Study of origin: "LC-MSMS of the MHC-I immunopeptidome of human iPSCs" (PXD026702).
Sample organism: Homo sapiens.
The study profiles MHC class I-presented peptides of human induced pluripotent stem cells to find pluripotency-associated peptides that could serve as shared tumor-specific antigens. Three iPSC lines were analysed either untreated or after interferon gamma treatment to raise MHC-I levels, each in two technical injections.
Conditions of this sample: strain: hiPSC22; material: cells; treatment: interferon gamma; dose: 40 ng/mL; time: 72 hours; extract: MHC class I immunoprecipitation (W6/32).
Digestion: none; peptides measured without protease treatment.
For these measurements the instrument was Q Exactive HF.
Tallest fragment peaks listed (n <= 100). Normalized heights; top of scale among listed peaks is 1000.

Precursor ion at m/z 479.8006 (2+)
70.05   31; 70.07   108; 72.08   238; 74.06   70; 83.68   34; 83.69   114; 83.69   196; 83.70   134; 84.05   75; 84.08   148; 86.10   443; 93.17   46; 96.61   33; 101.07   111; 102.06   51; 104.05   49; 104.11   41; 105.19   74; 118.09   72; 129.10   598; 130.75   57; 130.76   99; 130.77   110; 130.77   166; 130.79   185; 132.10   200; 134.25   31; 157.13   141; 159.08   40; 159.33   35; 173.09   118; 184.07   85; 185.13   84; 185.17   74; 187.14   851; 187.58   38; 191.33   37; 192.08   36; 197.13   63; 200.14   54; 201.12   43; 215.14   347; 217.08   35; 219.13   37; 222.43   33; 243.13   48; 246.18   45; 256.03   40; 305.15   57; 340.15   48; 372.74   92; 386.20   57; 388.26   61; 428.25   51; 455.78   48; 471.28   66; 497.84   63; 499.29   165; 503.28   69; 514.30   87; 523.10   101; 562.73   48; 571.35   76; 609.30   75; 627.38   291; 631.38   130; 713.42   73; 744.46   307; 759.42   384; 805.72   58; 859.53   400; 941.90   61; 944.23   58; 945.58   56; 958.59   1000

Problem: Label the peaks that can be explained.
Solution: 118.09 (y1), 246.18 (y2), 388.26 (y4), 503.28 (y5), 631.38 (y6), 744.46 (y7), 372.74 (y7²⁺), 215.14 (b2), 571.35 (b5), 713.42 (b7), 197.13 (b2-H2O), 74.06 (a1), 187.14 (a2), 471.28 (p-NH3²⁺), 386.20 (internal KDAA), 428.25 (internal LKDA), 72.08 (immonium V), 84.08 (immonium K-NH3), 86.10 (immonium L/I)

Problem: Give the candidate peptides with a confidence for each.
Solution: TLLKDAAKV
Posterior probability: 99%

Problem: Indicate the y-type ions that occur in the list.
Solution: y1, y2, y4, y5, y6 and y7.

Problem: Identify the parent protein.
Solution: Ubiquitin carboxyl-terminal hydrolase isozyme L1 (UCHL1, P09936), residues 192 to 200.